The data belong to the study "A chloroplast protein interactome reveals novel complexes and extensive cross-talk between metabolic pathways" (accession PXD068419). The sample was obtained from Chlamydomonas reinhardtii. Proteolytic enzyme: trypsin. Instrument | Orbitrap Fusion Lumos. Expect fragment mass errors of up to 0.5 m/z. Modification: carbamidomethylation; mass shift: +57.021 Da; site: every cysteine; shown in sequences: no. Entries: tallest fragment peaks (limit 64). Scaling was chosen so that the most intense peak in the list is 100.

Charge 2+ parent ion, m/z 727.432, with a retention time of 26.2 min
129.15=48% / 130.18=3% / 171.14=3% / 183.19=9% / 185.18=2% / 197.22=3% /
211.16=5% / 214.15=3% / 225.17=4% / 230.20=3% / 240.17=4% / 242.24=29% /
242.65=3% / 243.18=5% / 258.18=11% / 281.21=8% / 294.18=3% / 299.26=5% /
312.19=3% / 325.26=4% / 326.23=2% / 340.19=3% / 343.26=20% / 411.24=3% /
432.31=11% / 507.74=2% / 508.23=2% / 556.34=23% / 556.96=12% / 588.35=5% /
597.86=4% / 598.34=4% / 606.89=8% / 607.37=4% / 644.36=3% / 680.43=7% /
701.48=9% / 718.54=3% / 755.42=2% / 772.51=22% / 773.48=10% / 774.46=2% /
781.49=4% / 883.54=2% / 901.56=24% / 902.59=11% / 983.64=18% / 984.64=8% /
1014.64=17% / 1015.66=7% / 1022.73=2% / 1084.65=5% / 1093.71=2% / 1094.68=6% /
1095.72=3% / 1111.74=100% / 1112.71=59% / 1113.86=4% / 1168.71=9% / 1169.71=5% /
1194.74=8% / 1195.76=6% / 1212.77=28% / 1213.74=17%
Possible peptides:
  LKTPLEALRPGMK [99%]
Modifications: none | Molecular formula: C65H116N18O17S | Calculated monoisotopic mass: 1452.8487 Da | Share of listed intensity explained: 73% | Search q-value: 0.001 | Protein match: Ribosomal protein S1 homologue (S1, Q70DX8) | Species: Chlamydomonas reinhardtii | Precursor neutral mass: 1452.849 Da
Labelled peaks: 129.15 y1-H2O; 225.17 b2-NH3; 242.24 b2; 325.26 b3-H2O; 343.26 b3; 432.31 y4; 556.34 y10++; 588.35 y5; 606.89 y11++; 701.48 y6; 718.54 p-H2O++; 755.42 y7-NH3; 772.51 y7; 773.48 y7 isotope; 883.54 y8-H2O; 901.56 y8; 902.59 y8 isotope; 1014.64 y9; 1015.66 y9 isotope; 1022.73 b9; 1093.71 y10-H2O; 1094.68 y10-NH3; 1095.72 y10-NH3 isotope; 1111.74 y10; 1112.71 y10 isotope; 1194.74 y11-H2O; 1212.77 y11; 1213.74 y11 isotope